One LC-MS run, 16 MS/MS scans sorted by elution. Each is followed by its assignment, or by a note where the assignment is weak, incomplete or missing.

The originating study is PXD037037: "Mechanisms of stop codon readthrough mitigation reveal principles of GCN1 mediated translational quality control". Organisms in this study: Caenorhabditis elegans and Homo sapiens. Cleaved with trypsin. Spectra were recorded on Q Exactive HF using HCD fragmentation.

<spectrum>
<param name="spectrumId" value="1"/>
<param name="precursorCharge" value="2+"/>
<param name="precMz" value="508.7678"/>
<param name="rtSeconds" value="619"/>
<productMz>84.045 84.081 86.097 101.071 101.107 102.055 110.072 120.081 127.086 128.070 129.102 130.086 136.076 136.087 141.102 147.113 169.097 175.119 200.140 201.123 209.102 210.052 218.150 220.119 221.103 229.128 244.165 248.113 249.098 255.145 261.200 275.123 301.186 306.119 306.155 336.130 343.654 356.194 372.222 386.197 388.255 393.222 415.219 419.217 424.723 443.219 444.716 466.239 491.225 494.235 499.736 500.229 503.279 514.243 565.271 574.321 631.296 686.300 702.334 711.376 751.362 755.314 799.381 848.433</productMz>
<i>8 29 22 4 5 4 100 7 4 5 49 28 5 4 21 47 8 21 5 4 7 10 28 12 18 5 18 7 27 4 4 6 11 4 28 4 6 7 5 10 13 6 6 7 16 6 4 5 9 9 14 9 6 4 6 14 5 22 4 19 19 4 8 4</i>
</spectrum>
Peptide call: [Delta:H(2)C(2)]-AAHHADGLAK
Conf.: high
Precursor mass error: +1.1 ppm; Explained intensity: 63%; From protein: Small ribosomal subunit protein eS12 (rps-12, P49196); Organism: Caenorhabditis elegans
Fragment annotation:
m/z 84.08: imm(K-NH3)
m/z 86.10: imm(L/I)
m/z 101.11: imm(K)
m/z 110.07: imm(H)
m/z 129.10: y1-H2O+
m/z 130.09: y1-NH3+
m/z 141.10: a2+
m/z 147.11: y1+
m/z 169.10: b2+
m/z 200.14: y2-H2O+
m/z 201.12: y2-NH3+
m/z 209.10: AH internal
m/z 218.15: y2+
m/z 275.12: HH internal
m/z 306.16: b3+
m/z 343.65: b7++
m/z 356.19: y7++
m/z 388.26: y4+
m/z 415.22: a4+
m/z 424.72: y8++
m/z 443.22: b4+
m/z 503.28: y5+
m/z 514.24: b5+
m/z 574.32: y6+
m/z 686.30: b7+
m/z 711.38: y7+
m/z 799.38: b8+
m/z 848.43: y8+

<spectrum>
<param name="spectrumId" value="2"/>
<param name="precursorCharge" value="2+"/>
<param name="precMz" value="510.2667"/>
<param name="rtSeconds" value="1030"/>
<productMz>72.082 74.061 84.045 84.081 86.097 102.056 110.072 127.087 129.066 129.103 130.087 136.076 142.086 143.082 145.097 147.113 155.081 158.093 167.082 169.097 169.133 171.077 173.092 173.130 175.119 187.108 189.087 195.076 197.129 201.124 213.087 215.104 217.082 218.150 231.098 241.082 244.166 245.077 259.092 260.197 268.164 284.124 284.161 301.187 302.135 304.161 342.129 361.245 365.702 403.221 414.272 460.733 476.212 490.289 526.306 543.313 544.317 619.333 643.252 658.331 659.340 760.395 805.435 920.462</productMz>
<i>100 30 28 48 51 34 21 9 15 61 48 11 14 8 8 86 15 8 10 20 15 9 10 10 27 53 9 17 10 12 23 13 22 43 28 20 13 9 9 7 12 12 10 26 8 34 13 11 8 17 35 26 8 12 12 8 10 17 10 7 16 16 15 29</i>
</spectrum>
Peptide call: VDK[Carboxymethyl]EETIK
Conf.: moderate
Fragment annotation:
m/z 72.08: imm(V)
m/z 74.06: imm(T)
m/z 84.05: imm(E-H2O)
m/z 84.08: imm(K-NH3)
m/z 86.10: imm(L/I)
m/z 102.06: imm(E)
m/z 129.10: y1-H2O+
m/z 130.09: y1-NH3+
m/z 147.11: y1+
m/z 187.11: a2+
m/z 215.10: b2+
m/z 260.20: y2+
m/z 361.25: y3+
m/z 403.22: y6++
m/z 460.73: y7++
m/z 490.29: y4+
m/z 619.33: y5+
m/z 805.44: y6+
m/z 920.46: y7+

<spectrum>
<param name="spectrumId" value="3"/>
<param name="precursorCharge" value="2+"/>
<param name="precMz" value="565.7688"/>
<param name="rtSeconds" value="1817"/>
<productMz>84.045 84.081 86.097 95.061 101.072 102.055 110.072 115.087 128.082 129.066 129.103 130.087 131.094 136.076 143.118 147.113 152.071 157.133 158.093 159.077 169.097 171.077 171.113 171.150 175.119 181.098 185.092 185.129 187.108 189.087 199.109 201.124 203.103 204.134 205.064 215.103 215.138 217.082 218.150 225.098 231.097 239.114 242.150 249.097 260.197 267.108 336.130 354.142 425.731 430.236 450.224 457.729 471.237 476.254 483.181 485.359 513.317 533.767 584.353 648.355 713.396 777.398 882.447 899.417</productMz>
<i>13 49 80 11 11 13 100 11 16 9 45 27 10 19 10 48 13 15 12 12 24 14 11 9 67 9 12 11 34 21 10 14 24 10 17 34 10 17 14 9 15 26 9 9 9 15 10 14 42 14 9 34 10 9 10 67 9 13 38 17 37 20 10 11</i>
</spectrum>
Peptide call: N[Deamidated]THEAAM[Oxidation]ALR
Conf.: low
Fragment annotation:
m/z 84.05: imm(E-H2O)
m/z 86.10: imm(L/I)
m/z 102.06: imm(E)
m/z 110.07: imm(H)
m/z 158.09: y1-NH3+
m/z 175.12: y1+
m/z 189.09: a2+
m/z 217.08: b2+
m/z 336.13: b3-H2O+
m/z 354.14: b3+
m/z 425.73: y8-CH4SO++
m/z 457.73: y8++
m/z 483.18: b4+
m/z 513.32: y5-CH4SO+
m/z 533.77: parent-CH4SO++
m/z 584.35: y6-CH4SO+
m/z 648.36: y6+
m/z 713.40: y7-CH4SO+
m/z 777.40: y7+

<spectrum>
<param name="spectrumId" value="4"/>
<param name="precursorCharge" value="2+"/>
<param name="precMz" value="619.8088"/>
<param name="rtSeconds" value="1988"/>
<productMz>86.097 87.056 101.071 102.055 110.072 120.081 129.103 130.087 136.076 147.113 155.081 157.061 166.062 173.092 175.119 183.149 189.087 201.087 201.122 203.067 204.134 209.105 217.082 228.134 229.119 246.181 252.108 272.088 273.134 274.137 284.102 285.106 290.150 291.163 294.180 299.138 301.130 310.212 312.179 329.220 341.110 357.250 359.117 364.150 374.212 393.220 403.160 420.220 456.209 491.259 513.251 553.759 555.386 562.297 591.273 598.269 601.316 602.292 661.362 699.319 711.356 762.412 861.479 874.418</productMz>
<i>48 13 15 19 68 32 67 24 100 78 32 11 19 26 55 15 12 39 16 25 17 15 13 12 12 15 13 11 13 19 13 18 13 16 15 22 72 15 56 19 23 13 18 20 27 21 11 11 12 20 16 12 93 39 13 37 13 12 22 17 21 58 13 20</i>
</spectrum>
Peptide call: SDSSVTVAASASR with an M+1 precursor
Conf.: very high
Molecular formula: C48H84N16O22; Explained intensity: 16%; From protein: Protein transport protein sec-16A.1 (sec-16A.1, P34643); Organism: Caenorhabditis elegans
Fragment annotation:
m/z 175.12: y1+
m/z 203.07: b2+
m/z 272.09: b3-H2O+
m/z 359.12: b4-H2O+
m/z 420.22: y4+
m/z 491.26: y5+
m/z 562.30: y6+
m/z 661.36: y7+
m/z 762.41: y8+
m/z 861.48: y9+

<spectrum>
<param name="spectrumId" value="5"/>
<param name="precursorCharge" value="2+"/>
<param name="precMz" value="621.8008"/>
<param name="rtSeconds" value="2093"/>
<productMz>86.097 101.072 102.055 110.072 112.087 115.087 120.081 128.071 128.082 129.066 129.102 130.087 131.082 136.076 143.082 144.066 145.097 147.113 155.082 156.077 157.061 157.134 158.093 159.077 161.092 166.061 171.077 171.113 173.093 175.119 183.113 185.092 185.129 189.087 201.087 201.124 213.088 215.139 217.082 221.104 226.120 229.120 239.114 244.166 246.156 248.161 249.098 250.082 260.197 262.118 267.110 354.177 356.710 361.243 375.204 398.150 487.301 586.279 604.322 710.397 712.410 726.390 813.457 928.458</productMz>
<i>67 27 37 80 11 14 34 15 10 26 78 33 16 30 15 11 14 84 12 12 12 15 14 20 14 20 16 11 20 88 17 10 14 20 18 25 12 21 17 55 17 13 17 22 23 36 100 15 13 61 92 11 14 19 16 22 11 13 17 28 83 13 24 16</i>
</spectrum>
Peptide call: not identified

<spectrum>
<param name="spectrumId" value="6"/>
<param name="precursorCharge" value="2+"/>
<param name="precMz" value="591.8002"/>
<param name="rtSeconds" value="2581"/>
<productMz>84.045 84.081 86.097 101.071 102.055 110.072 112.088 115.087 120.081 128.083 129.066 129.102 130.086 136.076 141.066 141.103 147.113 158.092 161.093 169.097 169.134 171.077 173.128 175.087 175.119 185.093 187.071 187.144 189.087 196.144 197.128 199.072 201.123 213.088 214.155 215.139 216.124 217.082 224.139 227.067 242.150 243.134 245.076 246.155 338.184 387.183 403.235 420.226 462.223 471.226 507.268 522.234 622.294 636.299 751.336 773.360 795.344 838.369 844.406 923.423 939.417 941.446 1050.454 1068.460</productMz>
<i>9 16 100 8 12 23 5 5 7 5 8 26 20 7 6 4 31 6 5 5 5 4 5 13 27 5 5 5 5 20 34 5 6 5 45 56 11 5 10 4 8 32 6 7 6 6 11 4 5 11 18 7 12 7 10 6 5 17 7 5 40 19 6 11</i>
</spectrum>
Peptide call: QLPAHTDAW[Oxidation]K
Conf.: moderate
Fragment annotation:
m/z 84.05: imm(Q-NH3)
m/z 84.08: imm(K-NH3)
m/z 86.10: imm(L/I)
m/z 101.07: a1+
m/z 110.07: imm(H)
m/z 129.10: y1-H2O+
m/z 130.09: y1-NH3+
m/z 147.11: y1+
m/z 214.16: a2+
m/z 224.14: b2-H2O+
m/z 242.15: b2+
m/z 387.18: y6++
m/z 420.23: y3+
m/z 462.22: y8-H2O++
m/z 471.23: y8++
m/z 522.23: PAHTD internal
m/z 636.30: y5+
m/z 773.36: y6+
m/z 844.41: y7+
m/z 941.45: y8+

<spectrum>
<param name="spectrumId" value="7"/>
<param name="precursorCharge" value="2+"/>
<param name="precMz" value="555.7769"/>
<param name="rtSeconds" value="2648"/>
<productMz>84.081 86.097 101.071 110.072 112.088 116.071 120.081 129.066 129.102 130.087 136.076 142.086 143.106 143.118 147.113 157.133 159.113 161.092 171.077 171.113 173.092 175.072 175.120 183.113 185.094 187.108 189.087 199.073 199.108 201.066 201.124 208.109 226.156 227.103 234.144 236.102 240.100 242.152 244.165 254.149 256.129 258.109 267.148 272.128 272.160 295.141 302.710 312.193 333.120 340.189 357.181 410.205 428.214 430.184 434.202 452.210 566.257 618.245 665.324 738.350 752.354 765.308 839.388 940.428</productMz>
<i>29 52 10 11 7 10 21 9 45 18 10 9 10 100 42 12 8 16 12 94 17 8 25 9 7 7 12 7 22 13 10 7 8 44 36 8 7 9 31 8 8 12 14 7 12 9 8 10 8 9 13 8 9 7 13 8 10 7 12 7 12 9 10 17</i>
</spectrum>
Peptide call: VATSSVNW[Dioxidation]SK
Conf.: high
Molecular formula: C47H75N13O18; Precursor mass error: +3.5 ppm; Explained intensity: 56%; From protein: ATP synthase subunit d, mitochondrial (atp-5, Q17763); Organism: Caenorhabditis elegans
Fragment annotation:
m/z 84.08: imm(K-NH3)
m/z 129.10: y1-H2O+
m/z 130.09: y1-NH3+
m/z 143.12: a2+
m/z 147.11: y1+
m/z 159.11: SV-CO internal
m/z 161.09: TS-CO internal
m/z 171.08: TS-H2O internal
m/z 171.11: b2+
m/z 173.09: AT internal
m/z 175.07: SS internal
m/z 187.11: SV internal
m/z 189.09: TS internal
m/z 234.14: y2+
m/z 244.17: a3+
m/z 254.15: b3-H2O+
m/z 272.16: b3+
m/z 333.12: NW[Dioxidation] internal
m/z 428.21: b5-H2O+
m/z 434.20: y3-H2O+
m/z 452.21: y3+
m/z 566.26: y4+
m/z 665.32: y5+
m/z 752.35: y6+
m/z 839.39: y7+
m/z 940.43: y8+

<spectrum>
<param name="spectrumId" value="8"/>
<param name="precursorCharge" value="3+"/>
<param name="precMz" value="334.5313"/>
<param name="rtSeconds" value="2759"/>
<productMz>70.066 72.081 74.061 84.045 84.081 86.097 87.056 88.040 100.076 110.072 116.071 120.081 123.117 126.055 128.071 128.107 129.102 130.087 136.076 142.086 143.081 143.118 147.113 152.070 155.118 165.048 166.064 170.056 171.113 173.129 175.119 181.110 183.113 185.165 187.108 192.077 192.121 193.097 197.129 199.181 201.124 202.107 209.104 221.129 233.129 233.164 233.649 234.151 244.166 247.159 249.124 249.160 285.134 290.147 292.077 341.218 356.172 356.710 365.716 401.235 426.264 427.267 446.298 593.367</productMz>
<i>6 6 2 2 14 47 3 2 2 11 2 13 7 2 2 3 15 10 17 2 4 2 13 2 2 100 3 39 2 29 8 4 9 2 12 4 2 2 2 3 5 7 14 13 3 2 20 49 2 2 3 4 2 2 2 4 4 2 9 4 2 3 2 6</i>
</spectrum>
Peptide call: SIAHFLK[Carboxymethyl]K
Conf.: moderate
Fragment annotation:
m/z 74.06: y1++
m/z 84.08: imm(K-NH3)
m/z 86.10: imm(L/I)
m/z 110.07: imm(H)
m/z 120.08: imm(F)
m/z 129.10: y1-H2O+
m/z 130.09: y1-NH3+
m/z 147.11: y1+
m/z 173.13: a2+
m/z 183.11: b2-H2O+
m/z 201.12: b2+
m/z 244.17: a3+
m/z 356.17: AHF internal
m/z 365.72: y5++
m/z 401.24: y6++
m/z 446.30: y3+
m/z 593.37: y4+

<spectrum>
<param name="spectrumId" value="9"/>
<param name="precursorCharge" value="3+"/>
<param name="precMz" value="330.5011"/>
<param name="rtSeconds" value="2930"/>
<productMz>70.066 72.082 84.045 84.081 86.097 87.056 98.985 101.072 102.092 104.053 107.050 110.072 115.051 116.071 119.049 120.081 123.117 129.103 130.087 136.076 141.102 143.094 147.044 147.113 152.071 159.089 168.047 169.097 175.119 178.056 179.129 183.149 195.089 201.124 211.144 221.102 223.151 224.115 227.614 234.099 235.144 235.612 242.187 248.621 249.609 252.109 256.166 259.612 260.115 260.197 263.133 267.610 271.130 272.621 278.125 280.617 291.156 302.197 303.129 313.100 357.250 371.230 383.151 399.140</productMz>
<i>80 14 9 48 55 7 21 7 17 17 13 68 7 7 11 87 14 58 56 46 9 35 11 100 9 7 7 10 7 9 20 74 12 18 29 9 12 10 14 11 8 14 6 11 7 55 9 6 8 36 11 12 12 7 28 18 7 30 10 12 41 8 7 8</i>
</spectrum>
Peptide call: not identified

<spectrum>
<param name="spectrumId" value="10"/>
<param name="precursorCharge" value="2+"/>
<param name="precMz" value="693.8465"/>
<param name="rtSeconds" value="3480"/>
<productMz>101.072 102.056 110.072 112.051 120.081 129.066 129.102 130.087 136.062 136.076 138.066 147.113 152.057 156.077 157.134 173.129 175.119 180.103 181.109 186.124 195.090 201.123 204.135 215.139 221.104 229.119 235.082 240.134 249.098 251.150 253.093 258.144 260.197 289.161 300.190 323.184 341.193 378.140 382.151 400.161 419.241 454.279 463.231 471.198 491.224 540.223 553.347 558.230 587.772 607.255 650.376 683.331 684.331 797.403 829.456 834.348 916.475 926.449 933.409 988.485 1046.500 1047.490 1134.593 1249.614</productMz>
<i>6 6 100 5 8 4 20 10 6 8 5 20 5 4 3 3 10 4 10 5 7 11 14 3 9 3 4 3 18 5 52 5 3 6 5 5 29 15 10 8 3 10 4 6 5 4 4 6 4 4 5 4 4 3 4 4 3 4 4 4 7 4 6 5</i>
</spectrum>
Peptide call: HDFASP[Oxidation]YVLHGK
Conf.: moderate
Fragment annotation:
m/z 110.07: imm(H)
m/z 120.08: imm(F)
m/z 129.10: y1-H2O+
m/z 130.09: y1-NH3+
m/z 136.08: imm(Y)
m/z 147.11: y1+
m/z 186.12: y2-H2O+
m/z 204.14: y2+
m/z 235.08: b2-H2O+
m/z 251.15: LH internal
m/z 253.09: b2+
m/z 323.18: y3-H2O+
m/z 341.19: y3+
m/z 382.15: b3-H2O+
m/z 400.16: b3+
m/z 454.28: y4+
m/z 471.20: b4+
m/z 540.22: b5-H2O+
m/z 553.35: y5+
m/z 558.23: b5+
m/z 829.46: y7+
m/z 834.35: b7+
m/z 933.41: b8+
m/z 1046.50: b9+
m/z 1134.59: y10+
m/z 1249.61: y11+

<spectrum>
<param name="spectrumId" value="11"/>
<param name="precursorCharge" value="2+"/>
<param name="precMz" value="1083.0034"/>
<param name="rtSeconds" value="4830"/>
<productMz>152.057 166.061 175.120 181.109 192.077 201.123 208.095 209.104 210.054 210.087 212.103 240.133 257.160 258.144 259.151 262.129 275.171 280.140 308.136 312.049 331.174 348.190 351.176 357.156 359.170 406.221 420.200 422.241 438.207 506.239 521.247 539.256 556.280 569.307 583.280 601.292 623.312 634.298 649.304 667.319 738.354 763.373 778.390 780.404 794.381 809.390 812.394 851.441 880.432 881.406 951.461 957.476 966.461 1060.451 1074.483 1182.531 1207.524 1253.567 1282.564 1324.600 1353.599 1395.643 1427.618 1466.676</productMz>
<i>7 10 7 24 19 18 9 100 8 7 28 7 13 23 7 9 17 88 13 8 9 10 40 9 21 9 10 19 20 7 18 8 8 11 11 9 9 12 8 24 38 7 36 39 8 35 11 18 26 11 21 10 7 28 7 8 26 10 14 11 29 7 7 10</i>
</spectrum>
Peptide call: REEETQTADFPIEENVEK with an M+1 precursor
Conf.: very low
Also possible: RDHSSDYQLRHDYAVM[Oxidation]R (very low); REEETQTADFPIEEN[Deamidated]VEK (very low)
Fragment annotation under the best match:
m/z 258.14: y2-H2O+
m/z 601.29: y5-NH3+
m/z 957.48: y8+
m/z 1060.45: b9+
m/z 1207.52: b10+

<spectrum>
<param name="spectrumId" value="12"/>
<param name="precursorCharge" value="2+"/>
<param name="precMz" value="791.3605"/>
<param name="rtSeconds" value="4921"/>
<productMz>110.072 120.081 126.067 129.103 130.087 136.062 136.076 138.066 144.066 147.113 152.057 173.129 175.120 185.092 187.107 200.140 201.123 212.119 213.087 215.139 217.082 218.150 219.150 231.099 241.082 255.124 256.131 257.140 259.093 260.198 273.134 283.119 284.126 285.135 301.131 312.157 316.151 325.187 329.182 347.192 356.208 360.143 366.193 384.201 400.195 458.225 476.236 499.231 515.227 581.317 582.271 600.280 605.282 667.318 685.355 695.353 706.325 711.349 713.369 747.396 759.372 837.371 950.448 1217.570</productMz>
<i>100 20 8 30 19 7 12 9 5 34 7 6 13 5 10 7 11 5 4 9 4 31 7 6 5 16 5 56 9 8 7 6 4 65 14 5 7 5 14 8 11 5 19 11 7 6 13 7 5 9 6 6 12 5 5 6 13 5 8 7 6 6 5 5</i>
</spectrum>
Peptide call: unassigned

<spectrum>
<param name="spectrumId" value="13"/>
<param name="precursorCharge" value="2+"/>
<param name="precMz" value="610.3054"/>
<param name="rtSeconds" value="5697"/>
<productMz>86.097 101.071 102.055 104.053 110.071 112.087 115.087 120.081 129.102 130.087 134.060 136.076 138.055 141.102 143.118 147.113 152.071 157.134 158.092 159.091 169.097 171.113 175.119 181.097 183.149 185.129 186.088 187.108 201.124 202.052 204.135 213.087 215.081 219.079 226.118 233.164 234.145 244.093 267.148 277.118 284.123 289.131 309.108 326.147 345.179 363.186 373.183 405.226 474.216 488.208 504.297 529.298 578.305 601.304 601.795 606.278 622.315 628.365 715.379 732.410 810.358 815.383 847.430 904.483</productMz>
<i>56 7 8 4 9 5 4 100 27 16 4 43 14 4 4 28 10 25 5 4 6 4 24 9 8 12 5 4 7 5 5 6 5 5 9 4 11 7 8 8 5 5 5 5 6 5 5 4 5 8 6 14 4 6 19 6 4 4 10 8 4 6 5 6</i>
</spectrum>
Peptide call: RTDDEVVVMR
Conf.: high
Molecular formula: C49H86N16O18S; Precursor mass error: -5.3 ppm; Explained intensity: 19%; From protein: Large ribosomal subunit protein uL24 (rpl-26, Q19869); Organism: Caenorhabditis elegans
Fragment annotation:
m/z 102.06: imm(E)
m/z 104.05: imm(M)
m/z 112.09: imm(R-NH3)
m/z 158.09: y1-NH3+
m/z 175.12: y1+
m/z 289.13: y2-NH3+
m/z 373.18: b3+
m/z 405.23: y3+
m/z 488.21: b4+
m/z 504.30: y4+
m/z 601.30: parent-H2O++
m/z 601.80: parent-NH3++
m/z 715.38: y6-NH3+
m/z 732.41: y6+
m/z 815.38: b7+
m/z 847.43: y7+

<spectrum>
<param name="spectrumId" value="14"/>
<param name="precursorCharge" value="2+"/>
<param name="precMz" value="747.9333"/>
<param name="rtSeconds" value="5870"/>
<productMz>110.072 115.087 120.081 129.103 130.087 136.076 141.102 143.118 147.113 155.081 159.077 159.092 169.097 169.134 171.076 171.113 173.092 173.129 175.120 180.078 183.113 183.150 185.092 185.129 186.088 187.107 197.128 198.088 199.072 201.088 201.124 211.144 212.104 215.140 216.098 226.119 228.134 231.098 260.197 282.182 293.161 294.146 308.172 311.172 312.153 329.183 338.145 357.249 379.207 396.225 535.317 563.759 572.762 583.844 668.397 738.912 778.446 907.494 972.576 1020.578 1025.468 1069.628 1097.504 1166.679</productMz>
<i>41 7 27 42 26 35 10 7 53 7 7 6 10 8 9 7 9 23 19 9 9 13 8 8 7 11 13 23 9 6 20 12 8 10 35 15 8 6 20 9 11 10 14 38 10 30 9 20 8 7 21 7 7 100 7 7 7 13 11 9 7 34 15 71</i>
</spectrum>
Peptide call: QSLPPGIQVK[Carboxymethyl]ELK
Conf.: moderate
Fragment annotation:
m/z 129.10: y1-H2O+
m/z 130.09: y1-NH3+
m/z 143.12: GI-CO internal
m/z 147.11: y1+
m/z 155.08: PG internal
m/z 171.11: GI internal
m/z 173.13: SL-CO internal
m/z 183.11: SL-H2O internal
m/z 183.15: LP-CO internal
m/z 198.09: b2-H2O+
m/z 199.07: b2-NH3+
m/z 201.12: SL internal
m/z 211.14: LP internal
m/z 216.10: b2+
m/z 228.13: QV internal
m/z 260.20: y2+
m/z 311.17: b3-H2O+
m/z 312.15: b3-NH3+
m/z 329.18: b3+
m/z 396.23: PGIQ internal
m/z 535.32: y9++
m/z 583.84: y10++
m/z 972.58: y8+
m/z 1069.63: y9+
m/z 1166.68: y10+

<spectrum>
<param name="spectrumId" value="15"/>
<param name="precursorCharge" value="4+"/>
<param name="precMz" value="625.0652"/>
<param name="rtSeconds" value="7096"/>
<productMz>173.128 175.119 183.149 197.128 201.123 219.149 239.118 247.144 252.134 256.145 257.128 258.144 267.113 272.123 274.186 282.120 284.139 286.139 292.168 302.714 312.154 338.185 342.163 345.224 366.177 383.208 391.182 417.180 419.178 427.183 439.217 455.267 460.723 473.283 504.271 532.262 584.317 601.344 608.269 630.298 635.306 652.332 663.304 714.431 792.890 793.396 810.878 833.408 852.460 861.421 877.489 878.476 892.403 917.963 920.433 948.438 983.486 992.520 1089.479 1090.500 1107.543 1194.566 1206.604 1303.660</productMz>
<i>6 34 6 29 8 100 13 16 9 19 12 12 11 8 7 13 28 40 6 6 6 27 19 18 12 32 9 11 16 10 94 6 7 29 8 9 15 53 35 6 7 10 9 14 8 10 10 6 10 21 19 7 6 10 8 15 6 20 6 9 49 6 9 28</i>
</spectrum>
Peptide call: FVDGLMIHSGHPVN[Deamidated]DYIQQAVR
Conf.: very high
Molecular formula: C111H169N31O33S; Precursor mass error: +3.9 ppm; Explained intensity: 58%; From protein: Small ribosomal subunit protein uS3 (rps-3, P48152); Organism: Caenorhabditis elegans
Fragment annotation:
m/z 175.12: y1+
m/z 197.13: PV internal
m/z 219.15: a2+
m/z 247.14: b2+
m/z 272.12: VDG internal
m/z 274.19: y2+
m/z 282.12: HSG internal
m/z 286.14: DGL internal
m/z 312.15: PVN[Deamidated] internal
m/z 345.22: y3+
m/z 417.18: DGLM internal
m/z 419.18: HSGH internal
m/z 427.18: PVN[Deamidated]D internal
m/z 473.28: y4+
m/z 584.32: y5-NH3+
m/z 601.34: y5+
m/z 652.33: y11++
m/z 714.43: y6+
m/z 792.89: y14++
m/z 793.40: y14++ isotope
m/z 810.88: b15++
m/z 861.42: y15++
m/z 877.49: y7+
m/z 892.40: b16++
m/z 917.96: y16++
m/z 983.49: y17++
m/z 992.52: y8+
m/z 1090.50: y9-NH3+
m/z 1107.54: y9+
m/z 1194.57: b11+
m/z 1206.60: y10+
m/z 1303.66: y11+

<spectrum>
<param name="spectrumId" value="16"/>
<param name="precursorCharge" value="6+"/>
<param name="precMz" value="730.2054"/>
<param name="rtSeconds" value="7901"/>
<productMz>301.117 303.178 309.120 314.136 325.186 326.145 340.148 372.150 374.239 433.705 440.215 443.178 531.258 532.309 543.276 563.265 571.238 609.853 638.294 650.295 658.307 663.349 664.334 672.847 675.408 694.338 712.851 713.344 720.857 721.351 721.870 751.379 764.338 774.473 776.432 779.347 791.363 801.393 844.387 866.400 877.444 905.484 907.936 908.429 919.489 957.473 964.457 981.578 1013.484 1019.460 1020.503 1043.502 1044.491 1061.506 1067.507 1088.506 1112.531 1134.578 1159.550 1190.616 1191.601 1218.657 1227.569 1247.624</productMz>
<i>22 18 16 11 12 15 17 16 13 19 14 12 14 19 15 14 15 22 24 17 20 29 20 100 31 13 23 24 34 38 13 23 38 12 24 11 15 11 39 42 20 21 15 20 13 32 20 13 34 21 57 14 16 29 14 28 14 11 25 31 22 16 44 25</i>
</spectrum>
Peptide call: IQAVDDRHIHLQLVN[Deamidated]IHM[Oxidation]AASHLPESEQIPSLNSMEQR with an M+2 precursor
Conf.: very low
Also possible: IQ[Deamidated]AVDDRHIHLQLVNIHM[Oxidation]AASHLPESEQIPSLNSMEQR with an M+2 precursor (very low); IQAVDDRHIHLQLVNIHM[Oxidation]AASHLPESEQIPSLNSMEQR with an M+3 precursor (very low); IQAVDDRHIHLQ[Deamidated]LVNIHM[Oxidation]AASHLPESEQIPSLNSMEQR with an M+2 precursor (very low)
The extra dalton could be deamidation or an isotope peak.
Fragment annotation under the best match:
m/z 303.18: y2+
m/z 531.26: y9++
m/z 563.27: y4+
m/z 650.30: y5+
m/z 764.34: y6+
m/z 964.46: y8+
m/z 1043.50: y9-H2O+
m/z 1044.49: y9-NH3+
m/z 1061.51: y9+
m/z 1112.53: y20++
m/z 1190.62: b21++